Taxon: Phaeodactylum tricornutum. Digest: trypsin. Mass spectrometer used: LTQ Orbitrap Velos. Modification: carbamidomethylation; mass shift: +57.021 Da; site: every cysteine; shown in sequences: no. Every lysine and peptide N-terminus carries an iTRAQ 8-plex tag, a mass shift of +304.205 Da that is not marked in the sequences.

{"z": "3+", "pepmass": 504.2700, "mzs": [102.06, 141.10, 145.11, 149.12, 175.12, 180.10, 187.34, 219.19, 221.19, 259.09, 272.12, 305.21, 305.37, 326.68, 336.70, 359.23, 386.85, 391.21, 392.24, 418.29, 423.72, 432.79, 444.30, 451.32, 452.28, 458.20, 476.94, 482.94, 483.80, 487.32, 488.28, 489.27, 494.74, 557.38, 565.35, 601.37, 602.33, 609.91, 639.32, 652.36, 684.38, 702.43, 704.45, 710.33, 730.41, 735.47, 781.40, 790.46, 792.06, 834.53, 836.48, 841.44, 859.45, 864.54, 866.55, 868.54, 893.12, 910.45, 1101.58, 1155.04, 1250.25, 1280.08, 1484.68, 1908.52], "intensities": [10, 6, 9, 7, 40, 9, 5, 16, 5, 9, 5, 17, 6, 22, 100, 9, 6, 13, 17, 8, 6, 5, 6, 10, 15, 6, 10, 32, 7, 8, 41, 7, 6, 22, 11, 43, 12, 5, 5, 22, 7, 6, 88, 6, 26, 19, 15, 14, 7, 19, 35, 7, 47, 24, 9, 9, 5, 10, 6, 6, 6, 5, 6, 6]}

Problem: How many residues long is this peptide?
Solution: The peptide is 10 residues long.

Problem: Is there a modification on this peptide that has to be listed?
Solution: Yes. What should be reported: oxidation on M3.

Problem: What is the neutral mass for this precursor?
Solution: The neutral mass is 1509.788 Da, from (m/z − 1.00728) × 3.

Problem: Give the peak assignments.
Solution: immonium E 102.06 | y1 175.12 | b1 392.24 | prec-CH4SO+++ 482.94 | b2-H2O 487.32 | y4 488.28 | y8-H2O++ 494.74 | y5 601.37 | b3 652.36 | y6 730.41 | b4 781.40 | y7-H2O 841.44 | y7 859.45 | b5 910.45 | y9-H2O 1101.58

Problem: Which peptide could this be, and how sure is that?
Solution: SLM(ox)EEIEALR (prob. 99%)